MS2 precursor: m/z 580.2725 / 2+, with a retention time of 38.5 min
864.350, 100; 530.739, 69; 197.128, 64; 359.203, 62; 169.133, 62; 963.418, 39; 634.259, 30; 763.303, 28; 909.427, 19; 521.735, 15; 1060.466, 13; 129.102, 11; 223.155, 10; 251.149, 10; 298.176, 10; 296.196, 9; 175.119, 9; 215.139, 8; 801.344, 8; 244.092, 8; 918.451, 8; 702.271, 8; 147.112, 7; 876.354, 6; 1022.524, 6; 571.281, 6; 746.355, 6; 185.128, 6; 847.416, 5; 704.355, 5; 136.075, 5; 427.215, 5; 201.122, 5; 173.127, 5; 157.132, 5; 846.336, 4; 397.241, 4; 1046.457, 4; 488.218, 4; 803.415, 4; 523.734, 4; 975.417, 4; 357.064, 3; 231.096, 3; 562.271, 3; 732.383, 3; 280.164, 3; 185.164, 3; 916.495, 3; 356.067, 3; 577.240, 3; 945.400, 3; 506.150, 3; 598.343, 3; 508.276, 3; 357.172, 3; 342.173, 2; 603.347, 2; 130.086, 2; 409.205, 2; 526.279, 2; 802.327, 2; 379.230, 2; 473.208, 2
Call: VPVTEGCDPSR (prob. 99%)
Molecular formula: C47H78N14O18S; Theoretical neutral mass: 1158.5339 Da; Mass error: -3.0 ppm; Matched intensity: 74%; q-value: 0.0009; Precursor neutral mass: 1158.530 Da; Residues the ladder does not order: C7-D8, P9-S10
Peaks accounted for: 169.13 a2, 173.13 int. VT-CO, 175.12 y1, 197.13 b2, 201.12 int. VT, 231.10 int. TE, 280.16 int. PVT-H2O, 296.20 b3, 298.18 int. PVT, 342.17 y3-NH3, 359.20 y3, 379.23 b4-H2O, 397.24 b4, 427.22 int. PVTE, 473.21 y9-H2O(2+), 508.28 b5-H2O, 521.74 y10-H2O(2+), 530.74 y10(2+), 577.24 y5, 634.26 y6, 763.30 y7, 801.34 b8, 846.34 y8-H2O, 864.35 y8, 945.40 y9-H2O, 963.42 y9, 1060.47 y10

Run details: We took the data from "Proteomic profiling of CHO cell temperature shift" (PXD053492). The sample is from Cricetulus griseus. Sample conditions: strain: CHO-K1 (monoclonal antibody producing); material: cells; medium: SFM-II; treatment: 37 °C (no shift). Protein cleavage by trypsin. Instrument = Orbitrap Eclipse; fragmentation = HCD.